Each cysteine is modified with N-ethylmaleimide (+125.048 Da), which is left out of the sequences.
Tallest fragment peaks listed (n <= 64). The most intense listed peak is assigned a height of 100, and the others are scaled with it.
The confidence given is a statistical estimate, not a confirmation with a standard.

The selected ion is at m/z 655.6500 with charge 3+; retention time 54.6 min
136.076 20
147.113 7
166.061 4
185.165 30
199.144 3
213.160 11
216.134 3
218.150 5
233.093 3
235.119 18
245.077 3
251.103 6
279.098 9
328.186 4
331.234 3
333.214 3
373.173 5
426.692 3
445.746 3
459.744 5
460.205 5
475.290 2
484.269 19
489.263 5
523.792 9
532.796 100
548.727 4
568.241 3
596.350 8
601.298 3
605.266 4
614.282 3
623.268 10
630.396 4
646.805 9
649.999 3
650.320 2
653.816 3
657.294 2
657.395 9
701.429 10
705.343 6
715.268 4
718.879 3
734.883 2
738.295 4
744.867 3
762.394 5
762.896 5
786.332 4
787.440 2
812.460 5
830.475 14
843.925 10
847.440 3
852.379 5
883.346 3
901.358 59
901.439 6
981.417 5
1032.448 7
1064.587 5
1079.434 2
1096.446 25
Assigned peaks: 147.113 (y1 +K); 218.150 (y2 +A); 331.234 (y3 +L); 630.396 (y6 +GNK); 701.429 (y7 +A); 830.475 (y8 +E); 484.269 (y9 2+ +H); 1064.587 (y10 +P); 532.796 (y10 2+); 718.879 (y13 2+ +KED); 762.394 (y14 2+ +S); 843.925 (y15 2+ +Y); 901.439 (y16 2+ +D); 601.298 (y16 3+); 279.098 (b2 +YD); 657.294 (b5 +YSK); 786.332 (b6 +E); 901.358 (b7 +D); 568.241 (b9 2+ +PH); 812.460 (y8-H2O); 523.792 (y10-H2O 2+); 883.346 (b7-H2O); 251.103 (a2); 216.134 (internal SK); 235.119 (internal PH); 245.077 (internal ED); 373.173 (internal KED); 460.205 (internal SKED); 136.076 (imm Y); 762.896 (y14 2+ isotope)
Assignment: YDYSKEDPHEAGNKLAK
Posterior probability: 0.99
Next best: -
Mods: none; Elemental formula: C86H129N23O30; Explained intensity: 64%; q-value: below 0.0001; Neutral mass: 1963.928 Da; Residues the ladder does not order: G12-K14
Probable co-eluting peptide: VIDEM[+15.9949]DDAASVK, 2+, precursor 654.80. Ions: 213.160 (b2); 328.186 (b3); 333.214 (y3); 475.290 (y5); 705.343 (y7); 852.379 (y8); 981.417 (y9); 1096.446 (y10)

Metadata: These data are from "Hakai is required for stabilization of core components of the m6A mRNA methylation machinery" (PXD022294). The sample is from Drosophila melanogaster. Sample details: strain: S2R+; material: cells; genotype: control knockdown (lacZ dsRNA). For digestion, trypsin was used. Peptides were fragmented with HCD and the spectra were recorded on Q Exactive Plus.